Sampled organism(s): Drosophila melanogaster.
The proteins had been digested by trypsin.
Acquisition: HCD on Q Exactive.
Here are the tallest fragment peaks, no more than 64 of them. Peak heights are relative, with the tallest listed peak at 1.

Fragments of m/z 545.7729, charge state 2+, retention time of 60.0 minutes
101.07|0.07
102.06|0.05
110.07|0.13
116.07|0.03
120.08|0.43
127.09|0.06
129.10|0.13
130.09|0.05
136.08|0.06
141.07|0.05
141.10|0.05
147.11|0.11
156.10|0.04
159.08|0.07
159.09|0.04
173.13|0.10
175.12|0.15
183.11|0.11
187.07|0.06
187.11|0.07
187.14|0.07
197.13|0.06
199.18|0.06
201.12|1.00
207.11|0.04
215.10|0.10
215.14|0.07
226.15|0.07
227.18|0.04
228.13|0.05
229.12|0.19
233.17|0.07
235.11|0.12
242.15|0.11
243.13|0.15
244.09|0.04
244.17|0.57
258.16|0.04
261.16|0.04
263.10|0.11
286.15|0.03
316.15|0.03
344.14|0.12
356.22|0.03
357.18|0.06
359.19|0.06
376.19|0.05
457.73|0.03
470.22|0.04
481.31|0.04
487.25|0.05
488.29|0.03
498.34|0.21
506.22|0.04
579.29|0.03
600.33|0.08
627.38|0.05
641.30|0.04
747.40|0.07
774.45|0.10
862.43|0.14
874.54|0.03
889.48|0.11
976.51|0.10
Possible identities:
* DLDFLQDPK (prob. 99%)
Monoisotopic mass: 1089.5342 Da
Matched intensity: 59%
Cleavages seen: 7 of 8
From protein: GEO10172p1 (mRpS18C, Q9VA81)
Residues: 119-127
Fragment annotation: {"147.11": "y1", "244.17": "y2", "359.19": "y3", "487.25": "y4", "600.33": "y5", "747.40": "y6", "862.43": "y7", "229.12": "b2", "344.14": "b3", "129.10": "y1-18", "130.09": "y1-17", "226.15": "y2-18", "470.22": "y4-17", "201.12": "a2", "316.15": "a3", "233.17": "FL-28 internal", "235.11": "DF-28 internal", "242.15": "LQ internal", "244.09": "QD internal", "261.16": "FL internal", "263.10": "DF internal", "357.18": "LQD internal", "376.19": "LDF internal", "101.07": "imm. Q", "120.08": "imm. F"}